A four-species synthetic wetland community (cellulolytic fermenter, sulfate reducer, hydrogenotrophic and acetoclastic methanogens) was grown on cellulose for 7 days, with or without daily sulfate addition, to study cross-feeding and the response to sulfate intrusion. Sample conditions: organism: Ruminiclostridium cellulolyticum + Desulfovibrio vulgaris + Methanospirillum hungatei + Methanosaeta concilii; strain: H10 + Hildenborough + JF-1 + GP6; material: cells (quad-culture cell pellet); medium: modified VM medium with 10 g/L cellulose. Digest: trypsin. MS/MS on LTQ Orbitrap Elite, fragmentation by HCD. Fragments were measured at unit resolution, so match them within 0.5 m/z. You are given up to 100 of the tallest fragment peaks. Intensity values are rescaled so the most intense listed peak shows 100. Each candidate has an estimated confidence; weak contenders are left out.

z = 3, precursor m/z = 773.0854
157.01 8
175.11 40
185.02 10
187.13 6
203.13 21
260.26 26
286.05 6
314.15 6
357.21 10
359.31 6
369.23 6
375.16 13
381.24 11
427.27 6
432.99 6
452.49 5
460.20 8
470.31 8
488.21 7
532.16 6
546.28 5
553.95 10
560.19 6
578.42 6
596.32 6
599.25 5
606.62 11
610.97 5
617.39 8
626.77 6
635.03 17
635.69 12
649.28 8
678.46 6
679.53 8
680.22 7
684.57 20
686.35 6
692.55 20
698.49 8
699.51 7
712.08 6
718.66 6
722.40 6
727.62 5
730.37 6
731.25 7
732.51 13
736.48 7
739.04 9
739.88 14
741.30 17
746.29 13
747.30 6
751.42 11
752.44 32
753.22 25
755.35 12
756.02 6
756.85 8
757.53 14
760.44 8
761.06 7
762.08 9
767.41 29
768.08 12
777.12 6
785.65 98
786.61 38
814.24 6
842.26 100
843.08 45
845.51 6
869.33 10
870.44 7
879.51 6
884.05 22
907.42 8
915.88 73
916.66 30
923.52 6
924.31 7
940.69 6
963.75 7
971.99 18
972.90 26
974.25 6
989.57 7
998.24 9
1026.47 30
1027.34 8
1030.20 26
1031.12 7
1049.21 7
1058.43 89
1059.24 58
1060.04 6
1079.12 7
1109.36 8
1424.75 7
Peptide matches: {"TTGDLM[+15.9949]LGEDLTRAQGAVLVLK": "high, 99%"}
PTMs: oxidation on M6
Mass error: -0.7 ppm
Backbone bonds with an ion: 12 of 21
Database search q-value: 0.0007
Organism: Ruminiclostridium cellulolyticum
Precursor neutral mass: 2316.234 Da
Peptide ends: one end was not made by the enzyme
Assignments: 175.11 = a2 | 185.02 = b2-18 | 203.13 = b2 | 260.26 = y2 | 357.21 = b4-18 | 359.31 = y3 | 375.16 = b4 | 460.20 = a5 | 470.31 = b5-18 | 488.21 = b5 | 578.42 = y11(2+) | 617.39 = b6-18 | 635.03 = y12(2+) | 692.55 = y13(2+) | 730.37 = b7-18 | 746.29 = b14(2+) | 767.41 = prec-18(3+) | 785.65 = y15(2+) | 842.26 = y16(2+) | 915.88 = y17(2+) | 923.52 = b18(2+) | 971.99 = y18(2+) | 1058.43 = y20(2+)